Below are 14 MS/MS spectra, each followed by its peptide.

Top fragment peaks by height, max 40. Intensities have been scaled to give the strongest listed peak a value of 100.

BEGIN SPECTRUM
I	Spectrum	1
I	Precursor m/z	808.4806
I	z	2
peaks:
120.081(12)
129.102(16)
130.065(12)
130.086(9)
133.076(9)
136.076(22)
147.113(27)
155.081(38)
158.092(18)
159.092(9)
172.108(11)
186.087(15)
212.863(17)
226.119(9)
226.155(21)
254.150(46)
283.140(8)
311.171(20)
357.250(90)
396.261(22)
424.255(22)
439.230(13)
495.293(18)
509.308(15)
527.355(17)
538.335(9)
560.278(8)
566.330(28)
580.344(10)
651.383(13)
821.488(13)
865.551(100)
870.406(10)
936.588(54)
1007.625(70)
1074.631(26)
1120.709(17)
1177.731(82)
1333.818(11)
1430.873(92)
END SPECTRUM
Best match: NAPGVGLAAPQIGIPLK
Confidence: firm, 99%
Alternatives: none
Peak identities: 865.551 is y(8) | 1430.873 is y(15) | 357.250 is y(3) | 1177.731 is y(12) | 1007.625 is y(10) | 936.588 is y(9) | 254.150 is PGV internal | 155.081 is PG internal | 147.113 is y(1) | 424.255 is PGVGL internal | 311.171 is PGVG internal | 495.293 is PGVGLA internal | 158.092 is a(2) | 527.355 is y(5) | 1120.709 is y(11) | 129.102 is y(1)-H2O | 509.308 is PQIGI internal | 186.087 is b(2) | 439.230 is b(5) | 1333.818 is y(14) | 226.119 is PQ internal | 130.086 is y(1)-NH3 | 283.140 is b(3)

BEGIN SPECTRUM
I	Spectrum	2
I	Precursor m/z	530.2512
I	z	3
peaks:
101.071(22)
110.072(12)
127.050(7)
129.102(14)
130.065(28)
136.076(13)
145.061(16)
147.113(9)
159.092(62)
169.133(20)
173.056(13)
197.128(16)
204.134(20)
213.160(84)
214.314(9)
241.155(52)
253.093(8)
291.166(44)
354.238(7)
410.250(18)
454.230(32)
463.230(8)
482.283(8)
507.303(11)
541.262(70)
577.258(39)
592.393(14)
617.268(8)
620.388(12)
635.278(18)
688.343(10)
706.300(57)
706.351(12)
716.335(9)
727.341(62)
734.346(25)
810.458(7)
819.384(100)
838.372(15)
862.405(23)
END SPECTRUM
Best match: DGPIHDVQWSYSGK
Confidence: firm, 99%
Alternatives: none
Peak identities: 541.262 is y(5) | 727.341 is y(6) | 159.092 is imm W | 291.166 is y(3) | 454.230 is y(4) | 734.346 is b(7) | 862.405 is b(8) | 101.071 is imm Q | 204.134 is y(2) | 635.278 is b(6) | 145.061 is a(2) | 838.372 is y(7)-NH3 | 129.102 is y(1)-H2O | 136.076 is imm Y | 173.056 is b(2) | 110.072 is imm H | 706.351 is a(7) | 716.335 is b(7)-H2O | 147.113 is y(1) | 463.230 is PIHD internal | 253.093 is HD internal | 617.268 is b(6)-H2O

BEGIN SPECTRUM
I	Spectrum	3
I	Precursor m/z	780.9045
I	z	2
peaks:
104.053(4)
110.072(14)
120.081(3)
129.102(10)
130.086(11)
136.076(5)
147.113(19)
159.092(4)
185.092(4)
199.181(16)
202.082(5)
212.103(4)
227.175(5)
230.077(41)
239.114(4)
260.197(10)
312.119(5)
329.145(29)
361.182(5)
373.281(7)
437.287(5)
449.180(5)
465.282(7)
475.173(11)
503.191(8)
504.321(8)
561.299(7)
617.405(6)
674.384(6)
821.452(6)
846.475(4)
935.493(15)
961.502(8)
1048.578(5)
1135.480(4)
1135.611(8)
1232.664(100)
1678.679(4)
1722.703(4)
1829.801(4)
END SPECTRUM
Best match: NDVPSINFITVGER
Confidence: firm, 99%
Alternatives: none
Peak identities: 1232.664 is y(11) | 230.077 is b(2) | 329.145 is b(3) | 935.493 is y(8) | 1135.611 is y(10) | 561.299 is y(5) | 674.384 is y(6) | 821.452 is y(7) | 361.182 is y(3) | 312.119 is b(3)-NH3 | 202.082 is a(2) | 1048.578 is y(9) | 185.092 is PS internal | 120.081 is imm F

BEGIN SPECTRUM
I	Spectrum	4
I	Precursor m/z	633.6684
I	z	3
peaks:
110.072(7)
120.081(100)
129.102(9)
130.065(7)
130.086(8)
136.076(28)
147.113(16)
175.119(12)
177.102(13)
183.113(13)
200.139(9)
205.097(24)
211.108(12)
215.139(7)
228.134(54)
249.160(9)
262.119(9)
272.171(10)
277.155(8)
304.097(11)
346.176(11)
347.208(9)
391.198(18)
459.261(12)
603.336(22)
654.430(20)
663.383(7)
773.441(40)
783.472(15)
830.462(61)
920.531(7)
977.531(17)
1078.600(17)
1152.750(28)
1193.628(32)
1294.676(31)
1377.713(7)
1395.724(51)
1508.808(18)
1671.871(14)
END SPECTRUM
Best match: LNYLTTDGTHEGLVPLR
Confidence: firm, 98%
Alternatives: none
Peak identities: 228.134 is b(2) | 1395.724 is y(13) | 1193.628 is y(11) | 1294.676 is y(12) | 136.076 is imm Y | 654.430 is y(6) | 391.198 is b(3) | 1508.808 is y(14) | 1078.600 is y(10) | 783.472 is y(7) | 1671.871 is y(15) | 211.108 is b(2)-NH3 | 175.119 is y(1) | 249.160 is YL-CO internal | 200.139 is a(2) | 277.155 is YL internal | 920.531 is y(8) | 215.139 is LT internal | 1377.713 is y(13)-H2O | 110.072 is imm H

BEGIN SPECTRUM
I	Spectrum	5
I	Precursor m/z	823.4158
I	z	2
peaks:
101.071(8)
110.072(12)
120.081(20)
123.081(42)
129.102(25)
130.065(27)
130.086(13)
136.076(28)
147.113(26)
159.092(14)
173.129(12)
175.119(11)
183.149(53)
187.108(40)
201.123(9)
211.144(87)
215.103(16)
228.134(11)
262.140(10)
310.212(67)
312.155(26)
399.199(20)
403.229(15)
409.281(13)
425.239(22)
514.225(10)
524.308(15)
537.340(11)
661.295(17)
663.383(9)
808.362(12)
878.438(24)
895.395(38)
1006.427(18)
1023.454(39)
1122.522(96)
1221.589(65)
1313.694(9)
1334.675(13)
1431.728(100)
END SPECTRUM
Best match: DVPLVVQSFFDHDK
Confidence: firm, 99%
Alternatives: none
Peak identities: 1431.728 is y(12) | 1122.522 is y(9) | 211.144 is PL internal | 310.212 is VPL internal | 1221.589 is y(10) | 183.149 is PL-CO internal | 187.108 is a(2) | 1023.454 is y(8) | 895.395 is y(7) | 312.155 is b(3) | 147.113 is y(1) | 129.102 is y(1)-H2O | 425.239 is b(4) | 399.199 is y(3) | 120.081 is imm F | 1006.427 is y(8)-NH3 | 661.295 is y(5) | 215.103 is b(2) | 524.308 is b(5) | 130.086 is y(1)-NH3 | 409.281 is VPLV internal | 1334.675 is y(11) | 808.362 is y(6) | 110.072 is imm H | 537.340 is PLVVQ internal | 228.134 is VQ internal | 514.225 is y(4) | 262.140 is y(2) | 101.071 is imm Q

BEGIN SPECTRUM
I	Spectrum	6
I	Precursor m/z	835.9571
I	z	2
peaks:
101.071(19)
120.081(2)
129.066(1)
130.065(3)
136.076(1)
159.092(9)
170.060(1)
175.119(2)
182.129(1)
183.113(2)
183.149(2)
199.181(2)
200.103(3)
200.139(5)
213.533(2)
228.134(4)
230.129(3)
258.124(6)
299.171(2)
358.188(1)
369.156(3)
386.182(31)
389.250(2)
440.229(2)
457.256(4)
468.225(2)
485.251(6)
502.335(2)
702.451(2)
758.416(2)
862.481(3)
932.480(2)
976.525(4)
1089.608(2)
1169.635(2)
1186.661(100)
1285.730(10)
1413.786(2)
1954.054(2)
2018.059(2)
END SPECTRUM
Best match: WAQVPLNC[Carbamidomethyl]SILTLR
Confidence: firm, 99%
Alternatives: none
Peak identities: 1186.661 is y(10) | 386.182 is b(3) | 101.071 is imm Q | 1285.730 is y(11) | 159.092 is imm W | 485.251 is b(4) | 258.124 is b(2) | 200.139 is QV-CO internal | 457.256 is a(4) | 228.134 is QV internal | 976.525 is y(8) | 369.156 is b(3)-NH3 | 862.481 is y(7) | 200.103 is AQ internal | 230.129 is a(2) | 1089.608 is y(9) | 175.119 is y(1) | 1413.786 is y(12) | 299.171 is AQV internal | 502.335 is y(4) | 468.225 is b(4)-NH3 | 389.250 is y(3) | 702.451 is y(6) | 1169.635 is y(10)-NH3 | 358.188 is a(3)

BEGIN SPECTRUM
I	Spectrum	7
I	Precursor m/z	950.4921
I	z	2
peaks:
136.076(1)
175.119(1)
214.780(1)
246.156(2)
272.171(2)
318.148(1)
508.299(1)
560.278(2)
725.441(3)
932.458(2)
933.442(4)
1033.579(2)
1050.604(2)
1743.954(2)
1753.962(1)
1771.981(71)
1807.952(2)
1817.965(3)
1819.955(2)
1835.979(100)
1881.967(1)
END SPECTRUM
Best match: AM[Oxidation]VLSGQM[Oxidation]PVESLPRPR
Confidence: good, 90%
Alternatives: none
Peak identities: 725.441 is y(6) | 272.171 is y(2) | 1033.579 is y(9)-NH3 | 1050.604 is y(9) | 318.148 is b(3) | 175.119 is y(1) | 508.299 is y(4)-NH3

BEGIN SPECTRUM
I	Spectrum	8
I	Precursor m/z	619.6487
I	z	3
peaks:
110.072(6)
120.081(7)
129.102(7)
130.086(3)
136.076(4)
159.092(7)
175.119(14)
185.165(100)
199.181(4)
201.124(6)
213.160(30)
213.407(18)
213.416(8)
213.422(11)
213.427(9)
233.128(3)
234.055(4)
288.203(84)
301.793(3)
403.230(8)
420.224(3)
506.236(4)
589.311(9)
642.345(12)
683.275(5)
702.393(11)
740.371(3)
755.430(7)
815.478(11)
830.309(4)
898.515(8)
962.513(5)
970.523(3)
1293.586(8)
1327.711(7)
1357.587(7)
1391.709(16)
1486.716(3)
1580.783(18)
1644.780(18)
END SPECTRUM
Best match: LVTGGTDNHM[Oxidation]ILWDLR
Confidence: firm, 99%
Alternatives: none
Peak identities: 185.165 is a(2) | 288.203 is y(2) | 213.160 is b(2) | 1580.783 is y(14)-CH4SO | 1644.780 is y(14) | 175.119 is y(1) | 702.393 is y(5) | 815.478 is y(6) | 589.311 is y(4) | 403.230 is y(3) | 898.515 is y(7)-CH4SO | 159.092 is imm W | 201.124 is VT internal | 110.072 is imm H | 962.513 is y(7) | 1486.716 is y(12)

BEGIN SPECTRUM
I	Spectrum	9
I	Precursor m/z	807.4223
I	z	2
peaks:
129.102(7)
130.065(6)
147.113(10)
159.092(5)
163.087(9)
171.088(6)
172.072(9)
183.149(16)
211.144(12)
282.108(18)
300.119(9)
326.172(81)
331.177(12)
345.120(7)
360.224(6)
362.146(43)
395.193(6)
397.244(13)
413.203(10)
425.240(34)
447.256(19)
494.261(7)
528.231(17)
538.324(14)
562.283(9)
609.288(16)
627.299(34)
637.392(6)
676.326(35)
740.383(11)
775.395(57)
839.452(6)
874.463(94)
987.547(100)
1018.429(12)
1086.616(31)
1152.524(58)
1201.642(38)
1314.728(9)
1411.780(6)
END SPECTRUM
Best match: DSPLDVIVVNDSGGVK
Confidence: firm, 99%
Alternatives: none
Peak identities: 987.547 is y(10) | 874.463 is y(9) | 326.172 is PLD internal | 775.395 is y(8) | 1201.642 is y(12) | 676.326 is y(7) | 627.299 is b(6) | 425.240 is PLDV internal | 1086.616 is y(11) | 447.256 is y(5) | 282.108 is b(3)-H2O | 528.231 is b(5) | 183.149 is PL-CO internal | 609.288 is b(6)-H2O | 538.324 is PLDVI internal | 211.144 is PL internal | 740.383 is b(7) | 147.113 is y(1) | 413.203 is b(4) | 1314.728 is y(13) | 562.283 is y(6) | 300.119 is b(3) | 129.102 is y(1)-H2O | 1411.780 is y(14) | 839.452 is b(8) | 395.193 is b(4)-H2O | 637.392 is PLDVIV internal | 360.224 is y(4)

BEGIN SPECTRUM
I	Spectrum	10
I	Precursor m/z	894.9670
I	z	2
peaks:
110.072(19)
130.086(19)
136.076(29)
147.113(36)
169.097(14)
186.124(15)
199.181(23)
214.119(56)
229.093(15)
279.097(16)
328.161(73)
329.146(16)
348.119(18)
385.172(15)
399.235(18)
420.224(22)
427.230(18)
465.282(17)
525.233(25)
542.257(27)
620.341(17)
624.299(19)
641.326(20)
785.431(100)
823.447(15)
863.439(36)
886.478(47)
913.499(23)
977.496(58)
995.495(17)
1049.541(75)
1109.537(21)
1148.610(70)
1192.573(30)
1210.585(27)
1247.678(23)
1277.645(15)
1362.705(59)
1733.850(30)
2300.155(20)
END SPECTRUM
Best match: VNNVDVVYTPWQNLK
Confidence: firm, 99%
Alternatives: none
Peak identities: 785.431 is y(6) | 1049.541 is y(8) | 328.161 is b(3) | 1148.610 is y(9) | 1362.705 is y(11) | 214.119 is b(2) | 886.478 is y(7) | 147.113 is y(1) | 136.076 is imm Y | 542.257 is b(5) | 525.233 is b(5)-NH3 | 1247.678 is y(10) | 641.326 is b(6) | 624.299 is b(6)-NH3 | 130.086 is y(1)-NH3 | 427.230 is b(4) | 399.235 is a(4) | 329.146 is NVD internal | 229.093 is NN internal | 186.124 is a(2)

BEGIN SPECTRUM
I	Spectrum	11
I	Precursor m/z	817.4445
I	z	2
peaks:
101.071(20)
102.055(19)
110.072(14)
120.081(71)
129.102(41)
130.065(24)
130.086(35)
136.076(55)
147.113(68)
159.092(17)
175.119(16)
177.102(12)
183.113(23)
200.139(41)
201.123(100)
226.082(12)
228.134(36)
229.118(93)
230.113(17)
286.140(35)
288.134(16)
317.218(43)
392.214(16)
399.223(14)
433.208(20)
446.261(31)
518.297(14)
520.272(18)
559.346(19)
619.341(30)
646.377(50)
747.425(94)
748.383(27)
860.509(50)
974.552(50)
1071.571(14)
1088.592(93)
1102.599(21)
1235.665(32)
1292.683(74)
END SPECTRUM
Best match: LDLGFNNLTSLEGLK
Confidence: firm, 99%
Alternatives: none
Peak identities: 201.123 is a(2) | 747.425 is y(7) | 1088.592 is y(10) | 229.118 is b(2) | 1292.683 is y(12) | 120.081 is imm F | 147.113 is y(1) | 974.552 is y(9) | 646.377 is y(6) | 860.509 is y(8) | 317.218 is y(3) | 129.102 is y(1)-H2O | 200.139 is NL-CO internal | 228.134 is NL internal | 286.140 is DLG internal | 130.086 is y(1)-NH3 | 1235.665 is y(11) | 446.261 is y(4) | 433.208 is DLGF internal | 559.346 is y(5) | 102.055 is imm E | 399.223 is b(4) | 1071.571 is y(10)-NH3

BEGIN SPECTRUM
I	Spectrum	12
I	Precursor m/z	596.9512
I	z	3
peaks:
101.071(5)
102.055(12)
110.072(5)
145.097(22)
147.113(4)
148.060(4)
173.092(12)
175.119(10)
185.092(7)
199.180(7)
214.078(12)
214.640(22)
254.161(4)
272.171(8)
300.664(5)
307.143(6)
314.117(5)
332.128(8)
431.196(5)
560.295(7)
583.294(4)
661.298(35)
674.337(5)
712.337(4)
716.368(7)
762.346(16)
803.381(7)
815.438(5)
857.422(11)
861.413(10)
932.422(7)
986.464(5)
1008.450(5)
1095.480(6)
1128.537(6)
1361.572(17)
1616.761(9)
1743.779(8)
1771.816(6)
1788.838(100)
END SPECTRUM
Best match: TASSSTTSNHVADQVQR
Confidence: good, 90%
Alternatives: none
Peak identities: 1788.838 is p | 145.097 is a(2) | 173.092 is b(2) | 175.119 is y(1) | 1616.761 is y(15) | 716.368 is y(6) | 101.071 is imm Q | 815.438 is y(7) | 110.072 is imm H

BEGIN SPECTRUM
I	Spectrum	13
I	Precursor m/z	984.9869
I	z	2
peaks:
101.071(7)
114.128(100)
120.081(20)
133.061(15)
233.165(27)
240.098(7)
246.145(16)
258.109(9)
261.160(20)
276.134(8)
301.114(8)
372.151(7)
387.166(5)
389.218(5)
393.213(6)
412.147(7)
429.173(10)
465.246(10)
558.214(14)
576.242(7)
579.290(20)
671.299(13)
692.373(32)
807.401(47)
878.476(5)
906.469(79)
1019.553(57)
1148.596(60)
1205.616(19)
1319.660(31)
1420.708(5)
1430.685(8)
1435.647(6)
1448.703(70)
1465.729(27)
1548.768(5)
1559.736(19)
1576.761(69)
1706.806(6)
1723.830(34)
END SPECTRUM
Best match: NLETDVYDLQKELM[Oxidation]NK
Confidence: good, 90%
Alternatives: none
Peak identities: 906.469 is y(7) | 1448.703 is b(12) | 1019.553 is y(8) | 1723.830 is y(14)-H2O | 1319.660 is b(11) | 261.160 is y(2) | 1430.685 is b(12)-H2O | 101.071 is imm Q | 1420.708 is a(12)

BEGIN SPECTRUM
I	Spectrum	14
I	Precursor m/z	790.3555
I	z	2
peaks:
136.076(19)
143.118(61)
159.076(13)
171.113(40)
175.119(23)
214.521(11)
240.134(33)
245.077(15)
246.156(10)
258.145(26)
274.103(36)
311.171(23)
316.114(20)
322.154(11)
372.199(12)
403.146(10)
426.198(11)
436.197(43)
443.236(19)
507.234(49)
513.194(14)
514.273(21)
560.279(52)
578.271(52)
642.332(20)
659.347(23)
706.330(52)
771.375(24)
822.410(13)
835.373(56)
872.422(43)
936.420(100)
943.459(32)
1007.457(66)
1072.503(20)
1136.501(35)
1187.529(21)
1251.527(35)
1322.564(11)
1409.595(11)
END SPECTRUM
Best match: GISADEATEQAANM[Oxidation]R
Confidence: firm, 99%
Alternatives: none
Peak identities: 936.420 is y(8) | 1007.457 is y(9) | 143.118 is a(2) | 835.373 is y(7) | 706.330 is y(6) | 578.271 is y(5) | 507.234 is y(4) | 436.197 is y(3) | 872.422 is y(8)-CH4SO | 171.113 is b(2) | 274.103 is SAD internal | 1251.527 is y(11) | 1136.501 is y(10) | 240.134 is b(3)-H2O | 943.459 is y(9)-CH4SO | 258.145 is b(3) | 771.375 is y(7)-CH4SO | 311.171 is b(4)-H2O | 175.119 is y(1) | 1187.529 is y(11)-CH4SO | 514.273 is y(5)-CH4SO | 1072.503 is y(10)-CH4SO | 642.332 is y(6)-CH4SO | 316.114 is ADE internal | 443.236 is y(4)-CH4SO | 245.077 is DE internal | 159.076 is SA internal | 372.199 is y(3)-CH4SO | 1409.595 is y(13) | 1322.564 is y(12) | 322.154 is y(2) | 426.198 is b(5)-H2O | 403.146 is SADE internal

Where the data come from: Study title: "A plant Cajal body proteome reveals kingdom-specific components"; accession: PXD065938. The sample was prepared from Nicotiana benthamiana. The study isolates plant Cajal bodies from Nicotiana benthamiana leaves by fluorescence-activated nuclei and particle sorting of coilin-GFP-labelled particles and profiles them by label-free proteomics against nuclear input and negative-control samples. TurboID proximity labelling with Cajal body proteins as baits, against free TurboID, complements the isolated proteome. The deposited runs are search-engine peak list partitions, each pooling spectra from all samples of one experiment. Protease for the digest: trypsin. Note that fragments of known charge are reported as if singly charged.